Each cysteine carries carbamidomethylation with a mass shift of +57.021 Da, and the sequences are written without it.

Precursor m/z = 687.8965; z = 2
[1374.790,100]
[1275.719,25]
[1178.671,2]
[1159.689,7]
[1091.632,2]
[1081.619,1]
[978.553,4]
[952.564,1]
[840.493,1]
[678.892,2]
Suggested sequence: VPSLEK[hydroxyisobutyryl]VLEFK - possible
Annotated peaks: precursor-H2O(2+) (678.892) | b8 (952.564) | y7 (978.553) | b9 (1081.619) | y8 (1091.632) | y9 (1178.671) | y10 (1275.719) | precursor (1374.790)

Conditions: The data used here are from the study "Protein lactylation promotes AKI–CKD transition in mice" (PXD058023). The sample originates from Mus musculus. The sample: material: kidney. Cleavage enzyme: trypsin. Tandem mass spectra were obtained on timsTOF Pro. Where isotope peaks gave a fragment's charge, it was converted to its singly charged m/z.